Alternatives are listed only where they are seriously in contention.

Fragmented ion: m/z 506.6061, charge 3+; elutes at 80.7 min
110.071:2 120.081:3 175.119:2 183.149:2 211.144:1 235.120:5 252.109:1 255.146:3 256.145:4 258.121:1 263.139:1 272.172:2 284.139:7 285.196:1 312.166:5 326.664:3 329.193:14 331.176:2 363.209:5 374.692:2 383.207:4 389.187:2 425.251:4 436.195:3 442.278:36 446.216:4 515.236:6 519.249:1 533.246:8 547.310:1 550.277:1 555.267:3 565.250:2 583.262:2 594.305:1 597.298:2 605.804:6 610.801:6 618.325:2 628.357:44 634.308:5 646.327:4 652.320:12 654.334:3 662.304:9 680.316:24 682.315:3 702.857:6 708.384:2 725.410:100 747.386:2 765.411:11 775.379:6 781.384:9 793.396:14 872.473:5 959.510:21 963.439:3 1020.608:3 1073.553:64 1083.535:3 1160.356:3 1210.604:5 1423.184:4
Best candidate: LPPHNSFPWIGPR
Estimated probability: 99%
Mass error: +1.7 ppm; Cleavages seen: 12 of 12; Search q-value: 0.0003; Source protein: Ameloblastin (Ambn, O55189); Residues: 85-97; Protein's organism: Mus musculus; Residues the ladder does not order: none
Identified fragments: y6 725.410 | y9 1073.553 | y5 628.357 | y4 442.278 | internal-PPHNSF 680.316 | y8 959.510 | y3 329.193 | b7 793.396 | internal-PPHNS 533.246 | internal-PW 284.139 | b7-H2O 775.379 | y10^2 605.804 | y12^2 702.857 | y6^2 363.209 | internal-PH 235.120 | y7 872.473 | y3-NH3 312.166 | y10 1210.604 | y4-NH3 425.251 | internal-PPHN 446.216 | b6 646.327 | internal-PW-CO 256.145 | internal-PHNS 436.195 | immonium F 120.081 | y11^2 654.334 | y2-NH3 255.146 | a2 183.149 | y10-NH3^2 597.298 | y6-NH3 708.384 | y2 272.172 | internal-PHNSF 583.262 | y1 175.119 | immonium H 110.071 | b2 211.144 | internal-HN 252.109

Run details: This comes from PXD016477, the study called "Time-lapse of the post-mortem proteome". Origin (species): Mus musculus. Recorded for this sample: strain: CBB6F1; material: mandible (dentary); genotype: wild type; treatment: post-mortem at 21 °C; time: 24 h post-mortem. The peptides come from proteins digested with trypsin. Recorded on Q Exactive.